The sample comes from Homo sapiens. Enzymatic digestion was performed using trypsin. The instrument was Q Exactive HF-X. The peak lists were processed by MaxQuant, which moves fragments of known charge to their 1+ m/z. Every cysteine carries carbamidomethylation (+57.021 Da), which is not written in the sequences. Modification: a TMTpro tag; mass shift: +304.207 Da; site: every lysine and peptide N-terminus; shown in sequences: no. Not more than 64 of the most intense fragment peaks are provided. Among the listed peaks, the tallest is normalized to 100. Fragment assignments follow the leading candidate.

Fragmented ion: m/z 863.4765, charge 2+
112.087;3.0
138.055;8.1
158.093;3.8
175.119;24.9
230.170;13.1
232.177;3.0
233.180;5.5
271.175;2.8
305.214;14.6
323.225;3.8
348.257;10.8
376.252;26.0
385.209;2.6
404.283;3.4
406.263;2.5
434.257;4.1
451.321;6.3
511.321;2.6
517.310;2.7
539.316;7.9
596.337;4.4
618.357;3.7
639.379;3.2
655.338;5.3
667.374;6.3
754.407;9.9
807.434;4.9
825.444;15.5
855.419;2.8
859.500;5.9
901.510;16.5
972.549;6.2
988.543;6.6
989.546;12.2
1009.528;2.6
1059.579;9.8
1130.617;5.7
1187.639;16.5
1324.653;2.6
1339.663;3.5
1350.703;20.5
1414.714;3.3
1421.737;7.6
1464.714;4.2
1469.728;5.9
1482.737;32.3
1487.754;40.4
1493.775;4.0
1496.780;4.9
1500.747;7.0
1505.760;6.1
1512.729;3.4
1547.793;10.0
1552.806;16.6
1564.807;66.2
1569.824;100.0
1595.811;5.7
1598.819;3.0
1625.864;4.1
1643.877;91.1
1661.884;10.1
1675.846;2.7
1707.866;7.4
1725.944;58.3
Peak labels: 175.119 -> y1; 517.310 -> y5; 618.357 -> y6; 901.510 -> y9; 972.549 -> y10; 1059.579 -> y11; 1130.617 -> y12; 1187.639 -> y13; 1350.703 -> y14; 376.252 -> b1; 539.316 -> b2; 596.337 -> b3; 667.374 -> b4; 754.407 -> b5; 825.444 -> b6; 1009.528 -> b8; 158.093 -> y1-NH3; 271.175 -> y2-NH3; 807.434 -> b6-H2O; 348.257 -> a1; 511.321 -> a2; 639.379 -> a4; 1725.944 -> parent; 385.209 -> int(PSVT); 112.087 -> imm. R-NH3; 305.214 -> tag ion
Potential peptides:
* AYGASAPSVTSAALR (99%)
PTMs: only the fixed ones
Theoretical neutral mass: 1724.9382 Da
Mass error: +0.1 ppm
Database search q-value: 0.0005
Protein: Aflatoxin B1 aldehyde reductase member 2 (AKR7A2, O43488)
Residues: 283-297
Species: Homo sapiens
Measured neutral mass: 1724.938 Da
Peptide ends: one end was not made by the enzyme
Order not shown by the fragments: P7-S8, S11-L14